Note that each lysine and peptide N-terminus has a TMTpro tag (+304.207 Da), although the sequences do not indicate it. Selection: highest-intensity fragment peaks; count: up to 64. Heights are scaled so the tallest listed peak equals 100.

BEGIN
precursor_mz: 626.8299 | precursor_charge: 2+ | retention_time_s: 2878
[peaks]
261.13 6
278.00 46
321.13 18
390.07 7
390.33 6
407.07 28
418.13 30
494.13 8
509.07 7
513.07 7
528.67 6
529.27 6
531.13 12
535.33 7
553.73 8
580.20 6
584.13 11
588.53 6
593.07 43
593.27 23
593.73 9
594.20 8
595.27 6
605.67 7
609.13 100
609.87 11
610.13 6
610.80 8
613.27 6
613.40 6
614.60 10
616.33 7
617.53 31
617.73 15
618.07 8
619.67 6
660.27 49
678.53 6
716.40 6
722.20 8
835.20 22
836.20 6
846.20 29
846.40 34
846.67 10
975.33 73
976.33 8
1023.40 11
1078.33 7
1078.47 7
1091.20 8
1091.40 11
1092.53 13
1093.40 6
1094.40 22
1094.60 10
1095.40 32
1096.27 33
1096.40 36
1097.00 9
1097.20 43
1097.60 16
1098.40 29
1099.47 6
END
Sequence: LLEGEECR
Reliability: 0.99
Calculated monoisotopic mass: 1251.6454 Da; Precursor error: -0.1 ppm; Bond coverage: 6 of 7; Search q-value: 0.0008; Precursor neutral mass: 1251.645 Da
Fragment matches: y2 at 278.00 | y3 at 407.07 | y5 at 593.07 | y6 at 722.20 | y7 at 835.20 | b1 at 418.13 | b2 at 531.13 | b3 at 660.27 | b5 at 846.40 | b6 at 975.33 | b7 at 1078.47 | p-H2O++ at 617.53 | y7 isotope at 836.20 | b6 isotope at 976.33

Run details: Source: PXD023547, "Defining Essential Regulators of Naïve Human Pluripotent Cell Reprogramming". Source organism: Homo sapiens. The digestion used trypsin. The instrument was Orbitrap Fusion Lumos, and the fragmentation method was CID. Low-resolution MS/MS; allow 0.5 m/z on fragment masses.